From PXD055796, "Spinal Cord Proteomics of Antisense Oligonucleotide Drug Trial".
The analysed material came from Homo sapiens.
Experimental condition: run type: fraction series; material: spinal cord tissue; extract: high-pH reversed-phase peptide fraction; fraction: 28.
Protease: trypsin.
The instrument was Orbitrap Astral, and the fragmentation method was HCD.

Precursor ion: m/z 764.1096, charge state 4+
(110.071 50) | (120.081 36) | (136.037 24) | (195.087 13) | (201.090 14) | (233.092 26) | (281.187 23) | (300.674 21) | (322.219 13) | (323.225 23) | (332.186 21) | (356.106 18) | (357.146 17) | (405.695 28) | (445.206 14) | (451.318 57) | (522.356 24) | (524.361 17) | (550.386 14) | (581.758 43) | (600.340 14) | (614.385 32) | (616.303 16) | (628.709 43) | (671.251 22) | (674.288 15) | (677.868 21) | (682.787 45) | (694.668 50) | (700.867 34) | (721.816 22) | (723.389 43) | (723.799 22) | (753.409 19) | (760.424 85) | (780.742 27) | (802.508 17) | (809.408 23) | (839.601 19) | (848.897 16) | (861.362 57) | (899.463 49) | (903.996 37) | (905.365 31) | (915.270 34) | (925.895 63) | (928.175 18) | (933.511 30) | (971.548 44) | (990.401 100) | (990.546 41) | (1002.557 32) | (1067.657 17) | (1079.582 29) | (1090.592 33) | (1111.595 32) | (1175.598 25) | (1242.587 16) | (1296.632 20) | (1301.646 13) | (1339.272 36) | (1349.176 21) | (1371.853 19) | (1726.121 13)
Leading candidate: [TMTpro]-EC[Carbamidomethyl]DHSQTDSLEDEEIEAFYK[TMTpro] (prob. 90%)
Theoretical neutral mass: 3052.4105 Da | Precursor mass error: -0.4 ppm | Bonds covered: 6 of 19 | Protein match: 1-phosphatidylinositol 4,5-bisphosphate phosphodiesterase delta-1 (PLCD1, P51178) | Residues: 187-206 | Taxon: Homo sapiens | Precursor neutral mass: 3052.409 Da | Order not shown by the fragments: E1-T7, D8-S9, L10-D12, I15-F18
Interpreted peaks: {"110.071": "imm H", "120.081": "imm F", "451.318": "y1", "581.758": "b7^2+", "614.385": "y2", "682.787": "b9^2+", "861.362": "b12^2+", "990.401": "b14^2+"}